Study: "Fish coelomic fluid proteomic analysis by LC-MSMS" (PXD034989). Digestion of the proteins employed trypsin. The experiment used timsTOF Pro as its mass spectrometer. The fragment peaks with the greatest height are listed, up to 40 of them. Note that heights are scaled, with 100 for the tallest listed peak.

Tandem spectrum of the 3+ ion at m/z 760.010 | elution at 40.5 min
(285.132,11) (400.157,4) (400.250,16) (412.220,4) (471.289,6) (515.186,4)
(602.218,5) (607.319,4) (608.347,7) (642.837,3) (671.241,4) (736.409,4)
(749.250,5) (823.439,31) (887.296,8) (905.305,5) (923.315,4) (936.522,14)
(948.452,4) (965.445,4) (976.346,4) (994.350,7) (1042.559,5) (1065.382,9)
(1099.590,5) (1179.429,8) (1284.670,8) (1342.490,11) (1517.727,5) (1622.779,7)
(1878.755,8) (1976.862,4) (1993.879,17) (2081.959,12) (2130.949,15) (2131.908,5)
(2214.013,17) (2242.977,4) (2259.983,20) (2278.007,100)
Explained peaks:
y4 400.250
y5 471.289
y6 608.347
y7 736.409
y8 823.439
y8 2+ 412.220
y9 936.522
y10 1099.590
y11 2+ 607.319
y12 1284.670
y12 2+ 642.837
y19 1993.879
y20 2130.949
b2 285.132
b3 400.157
b4 515.186
b5 602.218
b6 749.250
b8 923.315
b9 994.350
b10 1065.382
b11 1179.429
b12 1342.490
b17 1878.755
b20 2131.908
y19-NH3 1976.862
b8-H2O 905.305
b9-H2O 976.346
precursor 2278.007
Peptide: FHDDSM[+15.9949]SSAANYISQHAPGVK
Est. probability: 99%
Elemental formula: C97H144N28O34S
Calculated monoisotopic mass: 2277.0120 Da
Explained intensity: 79%
Order not shown by the fragments: P18-V20